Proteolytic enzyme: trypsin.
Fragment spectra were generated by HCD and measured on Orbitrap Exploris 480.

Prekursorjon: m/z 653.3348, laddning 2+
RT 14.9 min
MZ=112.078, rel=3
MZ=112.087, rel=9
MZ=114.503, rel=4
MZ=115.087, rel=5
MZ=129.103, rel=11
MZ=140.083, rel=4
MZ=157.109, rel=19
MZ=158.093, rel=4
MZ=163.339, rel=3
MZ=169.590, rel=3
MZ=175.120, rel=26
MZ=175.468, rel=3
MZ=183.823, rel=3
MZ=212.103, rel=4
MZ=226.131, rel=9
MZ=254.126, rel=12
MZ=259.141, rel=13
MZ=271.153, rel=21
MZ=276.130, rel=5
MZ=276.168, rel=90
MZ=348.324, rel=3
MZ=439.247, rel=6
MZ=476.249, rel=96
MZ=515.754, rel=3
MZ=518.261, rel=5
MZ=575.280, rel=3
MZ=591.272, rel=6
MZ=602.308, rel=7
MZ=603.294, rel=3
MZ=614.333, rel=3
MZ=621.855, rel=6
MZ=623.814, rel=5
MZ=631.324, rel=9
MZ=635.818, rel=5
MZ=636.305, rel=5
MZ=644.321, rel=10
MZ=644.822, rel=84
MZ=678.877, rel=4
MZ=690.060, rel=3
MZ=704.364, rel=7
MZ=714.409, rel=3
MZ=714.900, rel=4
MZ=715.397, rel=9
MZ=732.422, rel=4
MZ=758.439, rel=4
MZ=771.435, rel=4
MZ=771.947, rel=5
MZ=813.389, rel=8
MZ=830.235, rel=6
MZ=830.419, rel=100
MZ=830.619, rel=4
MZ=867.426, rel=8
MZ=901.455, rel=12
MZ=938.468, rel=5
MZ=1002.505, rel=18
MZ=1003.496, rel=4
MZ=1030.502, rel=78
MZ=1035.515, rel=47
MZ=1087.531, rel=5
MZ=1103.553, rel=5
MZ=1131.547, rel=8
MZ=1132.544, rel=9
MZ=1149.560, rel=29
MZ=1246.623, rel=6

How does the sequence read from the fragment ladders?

The uncharged mass of the precursor at m/z 653.3348 (2+) is 1304.655 Da.

Reading the y ions from the C-terminus, with water plus a proton (19.018) as the start:
y1 175.120: +156.102 = R
y2 276.168: +101.048 = T
y4 476.249: +200.081 = a gap that may be A + E, or C + P (this step gives no order)
y5 591.272: +115.023 = D
y6 704.364: +113.092 = L/I
y7 867.426: +163.062 = Y
y8 938.468: +71.042 = A
y9 1035.515: +97.047 = P
y10 1149.560: +114.045 = N
Delta mass, final y ion to intact peptide (MH+): 156.10 = R

Here is the b series, read from the N-terminus and starting from a proton (1.007):
b2 271.153: +270.146 = a gap that may be N + R (this step gives no order)
b4 439.247: +168.094 = a gap that may be A + P (this step gives no order)
b5 602.308: +163.061 = Y
b6 715.397: +113.089 = L/I
b7 830.419: +115.022 = D
b8 901.455: +71.036 = A
b9 1030.502: +129.047 = E
b10 1131.547: +101.045 = T
MH+ minus water minus the last b ion: 156.10 = R

The matched peptide reads RNPAYLDAETR and has a calculated mass of 1304.647 Da. The mass differences alone cannot distinguish L from I.

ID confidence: 99%
Labelled peaks: 112.09 -> imm(R-NH3); 157.11 -> y1-H2O; 158.09 -> y1-NH3; 175.12 -> y1; 212.10 -> internal NP; 254.13 -> b2-NH3; 259.14 -> y2-NH3; 271.15 -> b2; 276.17 -> y2; 439.25 -> b4; 476.25 -> y4; 515.75 -> b9++; 518.26 -> y9++; 575.28 -> y10++; 591.27 -> y5; 602.31 -> b5; 644.82 -> parent-NH3++; 704.36 -> y6; 715.40 -> b6; 813.39 -> b7-NH3; 830.42 -> b7; 867.43 -> y7; 901.46 -> b8; 938.47 -> y8; 1002.51 -> a9; 1030.50 -> b9; 1035.52 -> y9; 1103.55 -> a10; 1131.55 -> b10; 1132.54 -> b10 isotope; 1149.56 -> y10